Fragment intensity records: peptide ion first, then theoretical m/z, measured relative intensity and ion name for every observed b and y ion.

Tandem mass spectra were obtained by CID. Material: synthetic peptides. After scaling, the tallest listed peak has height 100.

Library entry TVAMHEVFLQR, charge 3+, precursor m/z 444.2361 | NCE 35
201.123[8] (b2)
416.262[3] (y3)
464.754[2] (y7^2)
530.274[2] (y8^2)
563.330[2] (y4)
565.792[100] (y9^2)
615.327[2] (y10^2)

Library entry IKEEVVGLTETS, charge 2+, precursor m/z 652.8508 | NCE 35
207.098[9] (y2)
242.186[2] (b2)
336.140[4] (y3)
371.229[3] (b3)
437.188[24] (y4)
485.284[3] (b9^2)
500.271[7] (b4)
549.806[3] (b10^2)
550.272[15] (y5)
596.309[3] (y11^2)
599.340[43] (b5)
600.330[45] (b11^2)
607.293[42] (y6)
698.408[100] (b6)
706.362[41] (y7)
755.430[10] (b7)
805.430[7] (y8)
868.514[99] (b8)
934.473[2] (y9)
969.562[19] (b9)
1063.515[8] (y10)
1098.604[21] (b10)
1191.610[1] (y11)

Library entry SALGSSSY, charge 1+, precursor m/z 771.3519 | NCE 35
269.113[4] (y2)
272.160[1] (b3)
329.182[4] (b4)
356.145[2] (y3)
416.214[17] (b5)
443.177[5] (y4)
500.199[23] (y5)
503.246[18] (b6)
590.278[32] (b7)
613.283[100] (y6)
684.320[1] (y7)

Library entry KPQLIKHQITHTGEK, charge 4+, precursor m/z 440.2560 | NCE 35
147.113[3] (y1)
226.155[5] (b2)
333.177[5] (y3)
336.669[2] (y6^2)
350.849[28] (y9^3)
354.742[2] (b6^2)
393.211[3] (y7^2)
393.547[3] (y10^3)
396.580[3] (b10^3)
423.271[10] (b7^2)
434.225[28] (y4)
457.241[3] (y8^2)
467.298[3] (b4)
468.937[3] (y12^3)
475.949[3] (b12^3)
487.301[3] (b8^2)
494.956[5] (b13^3)
511.623[5] (y13^3)
525.770[26] (y9^2)
537.970[72] (b14^3)
543.843[100] (b9^2)
571.283[5] (y5)
580.382[12] (b5)
589.817[7] (y10^2)
594.367[3] (b10^2)
662.896[2] (b11^2)
672.331[3] (y6)
702.902[7] (y12^2)
708.477[9] (b6)
766.931[3] (y13^2)

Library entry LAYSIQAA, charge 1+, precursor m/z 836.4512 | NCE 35
289.151[5] (y3)
402.235[3] (y4)
435.224[5] (b4)
489.267[6] (y5)
548.308[22] (b5)
652.330[20] (y6)
676.366[54] (b6)
747.404[100] (b7)

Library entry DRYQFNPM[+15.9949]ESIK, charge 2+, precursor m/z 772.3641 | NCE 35
260.197[4] (y2)
272.135[3] (b2)
347.229[15] (y3)
412.688[1] (b6^2)
435.199[2] (b3)
461.214[6] (b7^2)
476.271[6] (y4)
534.732[3] (b8^2)
563.257[6] (b4)
599.253[4] (b9^2)
623.307[1] (y5)
642.769[5] (b10^2)
699.311[1] (b11^2)
710.326[17] (b5)
714.851[100] (y11^2)
720.360[24] (y6)
824.369[63] (b6)
834.403[7] (y7)
921.421[2] (b7)
981.471[6] (y8)
1068.457[7] (b8)
1109.530[2] (y9)
1197.499[15] (b9)
1272.593[5] (y10)
1284.531[10] (b10)
1397.615[19] (b11)

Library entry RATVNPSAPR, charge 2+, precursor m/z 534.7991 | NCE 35
175.119[19] (y1)
228.146[3] (b2)
272.172[12] (y2)
329.193[6] (b3)
343.209[6] (y3)
363.698[6] (b7^2)
370.706[3] (y7^2)
421.230[9] (y8^2)
428.262[16] (b4)
430.241[3] (y4)
447.743[6] (b9^2)
456.749[22] (y9^2)
527.294[41] (y5)
542.305[28] (b5)
641.337[19] (y6)
726.389[22] (b7)
740.405[12] (y7)
797.426[100] (b8)
841.453[31] (y8)
894.479[22] (b9)
912.490[66] (y9)

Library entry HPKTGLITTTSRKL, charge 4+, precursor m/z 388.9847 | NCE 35
232.634[2] (b4^2)
235.119[7] (b2)
252.169[2] (y4^2)
261.145[1] (b5^2)
269.496[1] (y7^3)
283.504[3] (b8^3)
302.692[4] (y5^2)
307.191[2] (y8^3)
317.187[2] (b9^3)
317.687[4] (b6^2)
344.885[9] (y9^3)
350.870[2] (b10^3)
353.216[6] (y6^2)
363.214[9] (b3)
363.892[5] (y10^3)
374.229[15] (b7^2)
379.880[81] (b11^3)
397.575[2] (y11^3)
403.740[20] (y7^2)
416.298[3] (y3)
424.753[3] (b8^2)
431.914[2] (b12^3)
440.273[3] (y12^3)
460.282[23] (y8^2)
472.624[100] (y13^3)
474.612[4] (b13^3)
475.277[27] (b9^2)
503.330[10] (y4)
516.824[5] (y9^2)
545.335[17] (y10^2)
595.859[13] (y11^2)
604.378[7] (y5)
634.367[3] (b6)
659.906[3] (y12^2)
705.425[3] (y6)
806.473[2] (y7)

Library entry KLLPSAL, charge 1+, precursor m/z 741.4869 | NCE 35
290.171[3] (y3)
355.270[31] (b3)
387.224[100] (y4)
452.323[4] (b4)
500.308[42] (y5)
539.355[7] (b5)
610.392[62] (b6)
613.392[5] (y6)

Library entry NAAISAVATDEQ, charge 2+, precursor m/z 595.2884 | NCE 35
186.087[3] (b2)
257.124[11] (b3)
276.119[3] (y2)
370.208[21] (b4)
391.146[20] (y3)
457.241[6] (b5)
492.194[32] (y4)
528.278[15] (b6)
563.231[100] (y5)
627.346[74] (b7)
662.299[20] (y6)
698.383[22] (b8)
733.336[7] (y7)
799.431[30] (b9)
820.368[43] (y8)
914.458[7] (b10)
933.452[5] (y9)
1004.490[2] (y10)
1043.500[23] (b11)

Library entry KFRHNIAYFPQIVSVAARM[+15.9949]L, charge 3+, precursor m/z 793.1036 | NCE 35
276.171[1] (b2)
279.137[3] (y2)
338.694[2] (y6^2)
342.190[2] (b5^2)
398.732[4] (b6^2)
434.251[5] (b7^2)
435.238[5] (y3)
506.276[11] (y4)
515.783[23] (b8^2)
552.316[3] (y10^2)
569.331[9] (b4)
577.313[32] (y5)
589.317[71] (b9^2)
600.842[34] (y11^2)
637.843[12] (b10^2)
674.376[25] (y12^2)
676.381[14] (y6)
683.374[15] (b5)
701.873[51] (b11^2)
755.908[13] (y13^2)
758.415[100] (b12^2)
763.413[56] (y7)
796.458[2] (b6)
807.949[49] (b13^2)
847.969[2] (y15^2)
851.465[24] (b14^2)
862.482[52] (y8)
867.495[7] (b7)
900.999[17] (b15^2)
936.518[32] (b16^2)
972.036[12] (b17^2)
973.519[7] (y17^2)
975.566[22] (y9)
1030.558[17] (b8)
1050.087[7] (b18^2)
1051.570[6] (y18^2)
1103.624[9] (y10)
1123.604[6] (b19^2)
1125.104[22] (y19^2)
1177.626[37] (b9)
1200.677[39] (y11)
1347.745[5] (y12)
1402.738[2] (b11)
1510.809[1] (y13)

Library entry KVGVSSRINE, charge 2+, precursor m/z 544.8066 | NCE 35
228.171[7] (b2)
262.103[2] (y2)
357.716[2] (b7^2)
384.261[6] (b4)
414.259[2] (b8^2)
471.293[18] (b5)
480.759[18] (y9^2)
531.289[1] (y4)
618.321[8] (y5)
705.353[45] (y6)
714.426[3] (b7)
804.421[6] (y7)
827.510[4] (b8)
861.442[100] (y8)
960.511[51] (y9)

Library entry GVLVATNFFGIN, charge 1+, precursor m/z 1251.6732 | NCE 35
440.287[3] (b5)
450.235[2] (y4)
597.303[4] (y5)
711.346[5] (y6)
802.446[18] (b8)
812.394[3] (y7)
949.514[24] (b9)
982.499[4] (y9)
1006.536[7] (b10)
1095.583[9] (y10)
1119.620[100] (b11)
1194.652[4] (y11)